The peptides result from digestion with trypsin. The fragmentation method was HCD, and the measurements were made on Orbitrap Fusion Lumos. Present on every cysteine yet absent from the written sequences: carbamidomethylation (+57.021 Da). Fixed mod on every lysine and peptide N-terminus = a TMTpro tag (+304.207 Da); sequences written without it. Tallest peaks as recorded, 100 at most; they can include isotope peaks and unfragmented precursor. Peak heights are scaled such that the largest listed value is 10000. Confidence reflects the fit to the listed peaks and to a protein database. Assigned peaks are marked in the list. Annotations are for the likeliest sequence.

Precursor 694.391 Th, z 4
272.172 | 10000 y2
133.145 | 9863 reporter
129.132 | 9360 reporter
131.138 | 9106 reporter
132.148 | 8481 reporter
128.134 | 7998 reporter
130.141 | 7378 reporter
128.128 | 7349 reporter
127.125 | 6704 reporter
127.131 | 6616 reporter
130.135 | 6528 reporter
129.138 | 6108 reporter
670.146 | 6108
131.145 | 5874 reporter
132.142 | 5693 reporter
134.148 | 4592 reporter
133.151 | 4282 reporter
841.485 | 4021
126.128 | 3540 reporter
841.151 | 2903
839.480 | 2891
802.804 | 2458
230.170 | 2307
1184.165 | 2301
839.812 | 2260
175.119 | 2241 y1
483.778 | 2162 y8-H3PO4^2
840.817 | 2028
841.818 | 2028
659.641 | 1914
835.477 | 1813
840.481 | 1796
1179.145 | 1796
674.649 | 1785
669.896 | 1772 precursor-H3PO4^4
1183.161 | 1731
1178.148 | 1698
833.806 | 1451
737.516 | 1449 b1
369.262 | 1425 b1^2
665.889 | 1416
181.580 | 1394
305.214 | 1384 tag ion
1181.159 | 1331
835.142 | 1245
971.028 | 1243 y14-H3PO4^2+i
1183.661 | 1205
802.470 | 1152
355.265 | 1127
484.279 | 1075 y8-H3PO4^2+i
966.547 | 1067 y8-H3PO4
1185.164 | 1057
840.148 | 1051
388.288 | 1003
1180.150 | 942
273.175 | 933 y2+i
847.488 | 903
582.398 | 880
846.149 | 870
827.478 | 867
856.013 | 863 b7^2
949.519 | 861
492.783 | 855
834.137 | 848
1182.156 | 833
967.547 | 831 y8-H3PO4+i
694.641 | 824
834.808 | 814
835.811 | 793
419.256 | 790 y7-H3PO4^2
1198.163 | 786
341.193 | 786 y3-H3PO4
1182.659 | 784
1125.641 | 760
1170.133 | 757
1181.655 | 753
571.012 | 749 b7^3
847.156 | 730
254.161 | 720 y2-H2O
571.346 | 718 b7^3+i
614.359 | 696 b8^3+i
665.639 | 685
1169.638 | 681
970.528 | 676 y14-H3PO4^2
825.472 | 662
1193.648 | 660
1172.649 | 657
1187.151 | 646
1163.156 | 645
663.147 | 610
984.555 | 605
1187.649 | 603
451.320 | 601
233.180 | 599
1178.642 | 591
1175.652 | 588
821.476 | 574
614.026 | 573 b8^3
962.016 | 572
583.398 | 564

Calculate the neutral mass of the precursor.
With 1.00728 as the proton mass, (m/z − 1.00728) × 4 = 2773.535 Da.

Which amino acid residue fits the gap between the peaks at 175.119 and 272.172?
Between the peaks lies a gap of 97.053, matching proline (P), for which the residue mass is 97.053.

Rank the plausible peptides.
KPKAEEDEILNRS[+79.9663]PR (0.99)

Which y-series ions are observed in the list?
y1 and y2.

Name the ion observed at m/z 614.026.
m/z: 614.026 | Ion: b8^3 | Description: the first 8 residues (KPKAEEDE), charge 3+